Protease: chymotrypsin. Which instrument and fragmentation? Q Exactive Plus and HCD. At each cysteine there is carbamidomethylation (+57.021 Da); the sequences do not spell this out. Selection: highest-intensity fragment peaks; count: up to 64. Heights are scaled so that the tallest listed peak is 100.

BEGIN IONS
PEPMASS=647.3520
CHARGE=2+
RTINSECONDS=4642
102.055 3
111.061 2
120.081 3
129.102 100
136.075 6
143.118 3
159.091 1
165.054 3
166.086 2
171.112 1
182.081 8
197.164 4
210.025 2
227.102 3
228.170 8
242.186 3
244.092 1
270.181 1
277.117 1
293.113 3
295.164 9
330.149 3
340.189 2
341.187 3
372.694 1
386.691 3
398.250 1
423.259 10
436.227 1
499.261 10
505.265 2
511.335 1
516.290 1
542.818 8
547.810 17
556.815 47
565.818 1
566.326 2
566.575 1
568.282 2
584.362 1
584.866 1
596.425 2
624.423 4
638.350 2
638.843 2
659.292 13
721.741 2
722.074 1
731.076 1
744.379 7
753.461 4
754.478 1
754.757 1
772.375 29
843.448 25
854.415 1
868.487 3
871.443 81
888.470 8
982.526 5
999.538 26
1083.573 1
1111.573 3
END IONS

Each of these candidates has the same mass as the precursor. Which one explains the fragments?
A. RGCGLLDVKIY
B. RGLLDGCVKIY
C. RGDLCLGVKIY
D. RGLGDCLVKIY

Final answer: D, RGLGDCLVKIY. Matches among the b and y ions: 9 for A, 10 for B, 9 for C and 12 for D.

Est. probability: 0.99
Peak assignments: imm Y at 136.075, y1 at 182.081, int(VK) at 228.170, int(KI) at 242.186, y2 at 295.164, b6^2 at 330.149, b7^2 at 386.691, y3 at 423.259, b8^2 at 436.227, b5 at 499.261, b10-H2O^2 at 547.810, b10^2 at 556.815, p-H2O^2 at 638.350, p-NH3^2 at 638.843, b6 at 659.292, a7 at 744.379, b7 at 772.375, a8 at 843.448, b8-NH3 at 854.415, b8 at 871.443, b9 at 999.538
Further peaks fit a co-eluting peptide: GLARLIEDNEY, 2+, precursor 646.83. Ions: b2 at 171.112, b4 at 398.250, b5 at 511.335, b7 at 753.461, b8 at 868.487, b9 at 982.526, b10 at 1111.573